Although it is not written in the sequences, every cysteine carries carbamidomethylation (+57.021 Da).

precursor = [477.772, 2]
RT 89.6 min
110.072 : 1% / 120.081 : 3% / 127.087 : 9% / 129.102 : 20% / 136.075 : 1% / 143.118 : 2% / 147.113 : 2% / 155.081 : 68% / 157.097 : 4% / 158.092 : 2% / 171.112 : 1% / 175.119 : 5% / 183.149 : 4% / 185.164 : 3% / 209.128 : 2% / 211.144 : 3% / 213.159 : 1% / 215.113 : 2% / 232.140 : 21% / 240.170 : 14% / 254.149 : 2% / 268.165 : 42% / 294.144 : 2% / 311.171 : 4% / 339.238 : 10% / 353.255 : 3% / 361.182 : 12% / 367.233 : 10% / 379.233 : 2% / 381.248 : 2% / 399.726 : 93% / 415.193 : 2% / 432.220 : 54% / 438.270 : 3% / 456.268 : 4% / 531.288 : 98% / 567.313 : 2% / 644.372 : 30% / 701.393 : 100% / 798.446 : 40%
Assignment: [Carbamyl]-LPGIVAEGR
Estimated probability: 99%
Elemental formula: C41H71N13O13 | Calculated mass: 953.5294 Da | Protein's organism: Homo sapiens | Observed mass: 953.529 Da | Order not fixed by the main ion series: none
Fragment annotation:
internal PG-CO	127.087
a1	129.102
internal GI-CO	143.118
internal PG	155.081
b1	157.097
y1-NH3	158.092
internal GI	171.112
y1	175.119
internal IV-CO	185.164
internal IV	213.159
y2-NH3	215.113
y2	232.140
b2	254.149
internal PGI	268.165
b3	311.171
y3	361.182
internal PGIV	367.233
y8++	399.726
y4-NH3	415.193
y4	432.220
internal PGIVA	438.270
y5	531.288
internal PGIVAE	567.313
y6	644.372
y7	701.393
y8	798.446

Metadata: The sample material stems from Homo sapiens. Sample conditions: extract: depleted plasma, basic reversed-phase peptide fraction; fraction: 8. The protein sample was treated with trypsin for digestion. Which fragmentation method? HCD.